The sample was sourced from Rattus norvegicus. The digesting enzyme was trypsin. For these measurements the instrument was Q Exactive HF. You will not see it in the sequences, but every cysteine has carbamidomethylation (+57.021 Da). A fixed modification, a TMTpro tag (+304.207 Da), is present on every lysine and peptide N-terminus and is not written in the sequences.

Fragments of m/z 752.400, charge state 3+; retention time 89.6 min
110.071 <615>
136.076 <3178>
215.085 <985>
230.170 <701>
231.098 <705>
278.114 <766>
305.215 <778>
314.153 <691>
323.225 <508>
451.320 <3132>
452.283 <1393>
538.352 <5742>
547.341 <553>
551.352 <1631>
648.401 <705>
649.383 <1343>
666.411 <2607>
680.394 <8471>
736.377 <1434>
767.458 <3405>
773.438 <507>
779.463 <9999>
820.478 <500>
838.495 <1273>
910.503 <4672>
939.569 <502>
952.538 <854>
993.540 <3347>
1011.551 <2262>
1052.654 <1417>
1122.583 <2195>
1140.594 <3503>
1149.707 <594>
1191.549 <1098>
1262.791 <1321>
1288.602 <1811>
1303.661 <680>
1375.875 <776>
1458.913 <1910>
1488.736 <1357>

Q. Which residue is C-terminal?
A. K = lysine.

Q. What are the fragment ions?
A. {"y1 +K": 451.320, "y2 +S": 538.352, "y3 +Q": 666.411, "y4 +T": 767.458, "y5 +A": 838.495, "y6 +N": 952.538, "b1 +F": 452.283, "b2 +V": 551.352, "b3 +E": 680.394, "b4 +V": 779.463, "b5 +M": 910.503, "b6 +T": 1011.551, "b7 +E": 1140.594, "b8 +Y": 1303.661, "b10 +NA": 1488.736, "y3-18": 648.401, "y3-17": 649.383, "y5-18": 820.478, "b6-18": 993.540, "b7-18": 1122.583, "internal-TE": 231.098, "internal-YN": 278.114, "imm(Y)": 136.076, "cleaved tag": 305.215}

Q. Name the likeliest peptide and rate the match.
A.
  FVEVMTEYNATQSK, probability 99%